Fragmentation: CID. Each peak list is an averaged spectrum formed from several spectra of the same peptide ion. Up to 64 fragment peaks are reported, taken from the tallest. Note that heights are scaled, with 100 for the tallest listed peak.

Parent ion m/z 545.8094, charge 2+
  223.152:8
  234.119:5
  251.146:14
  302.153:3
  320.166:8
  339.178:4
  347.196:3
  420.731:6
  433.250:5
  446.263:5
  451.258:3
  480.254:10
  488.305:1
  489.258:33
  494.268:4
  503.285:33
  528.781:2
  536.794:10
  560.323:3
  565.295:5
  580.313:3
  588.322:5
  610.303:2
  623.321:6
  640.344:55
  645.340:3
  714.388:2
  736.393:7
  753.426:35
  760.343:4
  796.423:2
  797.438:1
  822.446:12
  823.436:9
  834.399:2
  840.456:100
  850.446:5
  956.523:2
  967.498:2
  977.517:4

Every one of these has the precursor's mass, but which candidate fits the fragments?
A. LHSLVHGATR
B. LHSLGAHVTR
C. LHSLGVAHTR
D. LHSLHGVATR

D, that is, LHSLHGVATR. Matched b and y ions: 9 for A, 8 for B, 8 for C and 13 for D.

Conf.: 0.99
What each peak is: y3 = 347.196, y4 = 446.263, y5 = 503.285, y6 = 640.344, y7 = 753.426, y8 = 840.456, y8++ = 420.731, y9 = 977.517, y9++ = 489.258, b2 = 251.146, b4 = 451.258, b5 = 588.322, b6 = 645.340, y6-NH3 = 623.321, y7-NH3 = 736.393, y8-H2O = 822.446, y8-NH3 = 823.436, y9-H2O++ = 480.254, b3-H2O = 320.166, b4-H2O = 433.250, b8-H2O = 797.438, a2 = 223.152, a5 = 560.323, prec-H2O++ = 536.794